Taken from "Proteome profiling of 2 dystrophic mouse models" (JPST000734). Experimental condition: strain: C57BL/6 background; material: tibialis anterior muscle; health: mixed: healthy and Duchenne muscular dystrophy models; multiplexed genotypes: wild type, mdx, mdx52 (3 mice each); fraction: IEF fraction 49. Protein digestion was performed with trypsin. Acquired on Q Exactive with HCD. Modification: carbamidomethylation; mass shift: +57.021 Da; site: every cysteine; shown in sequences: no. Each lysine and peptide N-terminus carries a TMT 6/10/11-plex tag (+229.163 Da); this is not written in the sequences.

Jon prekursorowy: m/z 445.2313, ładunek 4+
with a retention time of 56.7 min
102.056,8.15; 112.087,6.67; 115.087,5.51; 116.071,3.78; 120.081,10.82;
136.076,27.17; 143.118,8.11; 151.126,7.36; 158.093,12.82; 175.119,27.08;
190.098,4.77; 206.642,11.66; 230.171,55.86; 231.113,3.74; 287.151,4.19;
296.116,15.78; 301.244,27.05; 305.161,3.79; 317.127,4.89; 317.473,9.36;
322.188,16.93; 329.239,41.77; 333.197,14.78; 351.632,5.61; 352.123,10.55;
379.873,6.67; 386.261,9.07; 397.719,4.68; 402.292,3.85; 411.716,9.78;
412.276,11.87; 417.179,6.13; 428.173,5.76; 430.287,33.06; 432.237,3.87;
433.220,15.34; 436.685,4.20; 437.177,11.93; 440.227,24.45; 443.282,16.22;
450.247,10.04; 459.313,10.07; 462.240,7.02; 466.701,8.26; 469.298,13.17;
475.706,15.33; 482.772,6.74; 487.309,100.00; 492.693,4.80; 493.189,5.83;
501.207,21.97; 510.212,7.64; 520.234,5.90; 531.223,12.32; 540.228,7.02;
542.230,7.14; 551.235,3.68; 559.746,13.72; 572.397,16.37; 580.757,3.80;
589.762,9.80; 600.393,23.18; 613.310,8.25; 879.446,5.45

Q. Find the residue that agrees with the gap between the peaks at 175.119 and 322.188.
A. Gap of 147.069 observed, consistent with residue mass 147.068 for phenylalanine (F).

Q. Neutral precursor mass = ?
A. Using (m/z − 1.00728) × 4, the mass is 1776.896 Da.

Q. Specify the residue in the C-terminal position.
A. Arginine, symbol R.

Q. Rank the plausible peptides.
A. VTGLYEGNTYEFR
Confidence in the match: 98%

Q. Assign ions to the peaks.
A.
- 175.119: y1
- 322.188: y2
- 589.762: y9^2+
- 329.239: b1
- 430.287: b2
- 487.309: b3
- 600.393: b4
- 158.093: y1-NH3
- 305.161: y2-NH3
- 433.220: y3-H2O
- 580.757: y9-H2O^2+
- 412.276: b2-H2O
- 469.298: b3-H2O
- 301.244: a1
- 402.292: a2
- 459.313: a3
- 572.397: a4
- 102.056: imm. E
- 112.087: imm. R-NH3
- 120.081: imm. F
- 136.076: imm. Y
- 230.171: tag ion

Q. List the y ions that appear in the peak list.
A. y1, y2 and y9.

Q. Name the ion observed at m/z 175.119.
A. The ion observed at m/z 175.119 is y1. It represents the last residue (R), charge 1+.

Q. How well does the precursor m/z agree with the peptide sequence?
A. Since the calculated m/z is 445.2294, the error works out to +4.2 ppm.

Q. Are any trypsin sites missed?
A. None were missed.